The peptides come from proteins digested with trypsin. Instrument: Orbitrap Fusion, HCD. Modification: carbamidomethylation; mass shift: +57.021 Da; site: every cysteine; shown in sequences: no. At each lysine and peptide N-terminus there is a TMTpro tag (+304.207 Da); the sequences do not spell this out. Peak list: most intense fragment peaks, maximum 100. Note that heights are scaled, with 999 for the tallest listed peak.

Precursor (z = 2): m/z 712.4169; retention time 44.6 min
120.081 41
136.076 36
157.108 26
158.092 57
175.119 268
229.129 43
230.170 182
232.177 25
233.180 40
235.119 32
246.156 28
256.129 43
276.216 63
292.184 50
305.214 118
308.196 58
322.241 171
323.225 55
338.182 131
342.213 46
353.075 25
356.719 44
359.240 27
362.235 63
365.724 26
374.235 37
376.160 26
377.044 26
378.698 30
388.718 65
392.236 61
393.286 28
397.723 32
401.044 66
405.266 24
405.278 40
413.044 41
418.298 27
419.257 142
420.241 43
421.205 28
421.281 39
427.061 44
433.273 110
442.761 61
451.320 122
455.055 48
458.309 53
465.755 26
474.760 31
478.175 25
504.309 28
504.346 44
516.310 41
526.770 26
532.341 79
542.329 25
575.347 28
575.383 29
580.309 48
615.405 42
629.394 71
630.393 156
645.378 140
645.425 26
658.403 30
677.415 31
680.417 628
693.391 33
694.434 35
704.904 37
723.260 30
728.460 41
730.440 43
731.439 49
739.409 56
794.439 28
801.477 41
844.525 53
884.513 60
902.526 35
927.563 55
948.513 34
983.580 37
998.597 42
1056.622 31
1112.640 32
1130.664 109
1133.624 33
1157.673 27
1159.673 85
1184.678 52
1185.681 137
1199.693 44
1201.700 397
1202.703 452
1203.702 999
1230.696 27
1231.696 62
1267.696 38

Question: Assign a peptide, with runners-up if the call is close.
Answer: GAM(ox)LTATVLAR
Confidence in the match: high, 99%
Close rivals: none found

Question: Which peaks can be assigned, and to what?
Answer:
y(1) 175.119
y(2) 246.156
y(3) 359.240
y(4) 458.309
y(6) 630.393
y(7) 731.439
y(8) 844.525
b(1) 362.235
b(2) 433.273
b(3) 580.309
b(4) 693.391
b(5) 794.439
y(1)-H2O 157.108
y(1)-NH3 158.092
y(2)-NH3 229.129
y(3)-NH3 342.213
y(5)-NH3 542.329
y(9)-CH4SO 927.563
y(10)-CH4SO 998.597
b(3)-CH4SO 516.310
b(4)-CH4SO 629.394
b(5)-CH4SO 730.440
b(6)-CH4SO 801.477
b(7)-CH4SO 902.526
b(7)-H2O 948.513
b(10)-H2O 1231.696
a(2) 405.278
precursor-CH4SO^2 680.417
intact tag 305.214

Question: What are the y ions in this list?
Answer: y1, y2, y3, y4, y6, y7 and y8.

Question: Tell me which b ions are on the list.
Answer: b1, b2, b3, b4 and b5.

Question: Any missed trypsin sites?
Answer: No site was missed.

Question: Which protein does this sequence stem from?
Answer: Intercellular adhesion molecule 5 (Icam5, D4A435), residues 178 to 188.